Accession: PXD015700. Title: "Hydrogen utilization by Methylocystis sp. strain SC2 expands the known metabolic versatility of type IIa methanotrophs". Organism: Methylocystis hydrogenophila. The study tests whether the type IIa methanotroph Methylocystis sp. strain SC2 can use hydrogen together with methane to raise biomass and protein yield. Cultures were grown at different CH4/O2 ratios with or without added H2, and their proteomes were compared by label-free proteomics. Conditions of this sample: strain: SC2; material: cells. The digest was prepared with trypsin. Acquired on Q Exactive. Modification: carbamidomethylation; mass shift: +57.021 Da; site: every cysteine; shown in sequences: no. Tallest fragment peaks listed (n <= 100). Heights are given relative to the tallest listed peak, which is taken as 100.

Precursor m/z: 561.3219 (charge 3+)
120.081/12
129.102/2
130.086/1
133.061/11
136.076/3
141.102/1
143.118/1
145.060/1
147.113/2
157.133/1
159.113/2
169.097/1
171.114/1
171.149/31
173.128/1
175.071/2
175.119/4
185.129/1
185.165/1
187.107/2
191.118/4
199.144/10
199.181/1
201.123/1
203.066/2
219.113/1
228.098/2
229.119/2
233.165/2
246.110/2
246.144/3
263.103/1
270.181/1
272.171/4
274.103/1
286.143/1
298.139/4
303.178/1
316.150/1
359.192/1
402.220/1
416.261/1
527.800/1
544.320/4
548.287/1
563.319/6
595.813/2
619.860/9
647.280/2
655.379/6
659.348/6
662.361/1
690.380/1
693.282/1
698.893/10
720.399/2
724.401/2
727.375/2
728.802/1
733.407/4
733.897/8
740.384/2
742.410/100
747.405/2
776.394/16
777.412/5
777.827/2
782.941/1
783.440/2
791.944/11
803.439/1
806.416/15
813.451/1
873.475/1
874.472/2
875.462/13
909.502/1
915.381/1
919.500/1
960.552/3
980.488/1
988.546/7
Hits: {"VVSSALAQIFTHRPR": "99%"}
Modifications: none
Error: +0.9 ppm
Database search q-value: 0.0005
Residues whose order the peaks leave open: Q8-I9, F10-R13
Fragment matches:
mz,ion
120.081,imm. F
157.133,int(AL-28)
159.113,int(VS-28)
169.097,int(VS-18)
171.149,a2
175.071,int(SS)
175.119,y1
185.129,int(AL)
187.107,int(VS)
199.144,b2
228.098,int(SSA-18)
246.110,int(SSA)
272.171,y2
359.192,int(SSAL)
527.800,y8^2
563.319,y9^2
619.860,y10^2
655.379,y11^2
690.380,y12-17^2
698.893,y12^2
733.407,y13-18^2
733.897,y13-17^2
742.410,y13^2
782.941,y14-18^2
783.440,y14-18^2 M+1
791.944,y14^2
813.451,y6
909.502,y7-17
Likely co-fragmented peptide: DSLFDQLQR, 2+, precursor 561.28. Ions: b2 203.066, y2 303.178, b3 316.150, y3 416.261, y4 544.320, y5 659.348, y6 806.416, y7 919.500